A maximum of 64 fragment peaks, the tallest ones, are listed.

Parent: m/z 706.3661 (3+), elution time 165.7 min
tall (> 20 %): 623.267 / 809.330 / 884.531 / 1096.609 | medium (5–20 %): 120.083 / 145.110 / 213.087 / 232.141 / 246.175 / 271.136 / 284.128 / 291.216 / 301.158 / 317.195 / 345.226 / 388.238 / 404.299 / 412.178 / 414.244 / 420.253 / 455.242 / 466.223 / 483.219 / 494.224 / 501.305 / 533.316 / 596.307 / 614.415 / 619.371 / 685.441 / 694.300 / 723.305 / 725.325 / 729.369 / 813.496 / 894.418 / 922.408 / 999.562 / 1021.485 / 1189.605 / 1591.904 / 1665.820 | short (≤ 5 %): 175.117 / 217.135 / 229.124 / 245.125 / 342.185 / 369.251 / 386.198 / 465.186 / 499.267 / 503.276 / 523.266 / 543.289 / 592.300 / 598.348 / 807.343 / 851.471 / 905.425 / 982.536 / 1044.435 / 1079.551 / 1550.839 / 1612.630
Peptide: (itraq4)-SLC(mmts)EADLVPDAQAIIAAAR, very high
Mods: an iTRAQ 4-plex tag on the N-terminus and methylthio (MMTS) blocking on C3 | Intensity explained: 58% | Backbone bonds with an ion: 14 of 18 | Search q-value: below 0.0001 | Taxon: Acidithiobacillus ferrooxidans | Measured neutral mass: 2116.076 Da
Assigned peaks: cleaved tag (145.110), y1 (175.117), int PD (213.087), b1 (232.141), y3 (317.195), b2 (345.226), int AIIA (369.251), a3 (466.223), int PDAQA (483.219), b3 (494.224), int PDAQAI (596.307), y12++ (598.348), b4 (623.267), y7 (685.441), b5 (694.300), b6 (809.330), y8 (813.496), y9 (884.531), a7 (894.418), b7 (922.408), y10-NH3 (982.536), y10 (999.562), b8 (1021.485), y11 (1096.609)

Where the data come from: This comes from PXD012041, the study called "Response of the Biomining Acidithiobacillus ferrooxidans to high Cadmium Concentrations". The biological source of the sample is Acidithiobacillus ferrooxidans ATCC 53993. Sample details: strain: ATCC 53993; material: cells; itraq mix: control (114), adapted to 100 mM CdSO4 (115), 60 min shock in 75 mM CdSO4 (116). Cleavage enzyme: trypsin. MS used: TripleTOF 5600.